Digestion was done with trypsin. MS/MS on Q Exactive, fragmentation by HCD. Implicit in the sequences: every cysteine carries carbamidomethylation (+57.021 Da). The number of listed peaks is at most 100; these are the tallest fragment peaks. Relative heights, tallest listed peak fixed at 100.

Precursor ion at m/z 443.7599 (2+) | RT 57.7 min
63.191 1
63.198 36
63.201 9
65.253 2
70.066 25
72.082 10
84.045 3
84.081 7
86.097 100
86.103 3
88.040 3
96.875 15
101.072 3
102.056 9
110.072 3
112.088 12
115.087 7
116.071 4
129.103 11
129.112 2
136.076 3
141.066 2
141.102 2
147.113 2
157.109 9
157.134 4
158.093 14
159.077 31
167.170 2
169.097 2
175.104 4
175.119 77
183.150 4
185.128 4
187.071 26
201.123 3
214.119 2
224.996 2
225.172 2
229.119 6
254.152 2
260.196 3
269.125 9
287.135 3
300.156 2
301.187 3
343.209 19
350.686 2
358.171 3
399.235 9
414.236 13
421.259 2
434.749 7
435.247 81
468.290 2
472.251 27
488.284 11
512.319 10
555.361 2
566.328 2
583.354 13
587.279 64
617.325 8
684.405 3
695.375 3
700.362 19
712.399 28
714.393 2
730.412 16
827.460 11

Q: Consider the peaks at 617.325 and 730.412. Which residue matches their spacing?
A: Delta = 113.087; match: leucine or isoleucine (L/I) (residue mass 113.084).

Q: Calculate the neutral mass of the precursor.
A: It comes to 885.505 Da, via (m/z − 1.00728) × 2.

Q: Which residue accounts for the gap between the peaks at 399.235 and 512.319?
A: The gap equals 113.084 and corresponds to leucine or isoleucine (L/I), which has a residue mass of 113.084.

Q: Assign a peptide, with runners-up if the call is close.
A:
1) RIEIAER (confidence 0.99)

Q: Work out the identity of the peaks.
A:
imm L/I: 86.097
precursor-NH3(2+): 435.247
y(1): 175.119
b(6): 712.399
y(6): 730.412
y(1)-NH3: 158.093
b(5): 583.354
imm R-NH3: 112.088
y(4): 488.284
b(4): 512.319
y(1)-H2O: 157.109
imm E: 102.056
b(3): 399.235
y(5): 617.325
precursor-H2O(2+): 434.749
int. IA: 185.128
int. IA-CO: 157.134
y(2)-NH3: 287.135
b(6)-NH3: 695.375
y(3)-NH3: 358.171
a(6): 684.405
imm E-H2O: 84.045
a(5): 555.361
b(5)-NH3: 566.328
a(1): 129.112

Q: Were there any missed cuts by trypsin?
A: n = 1; after R1.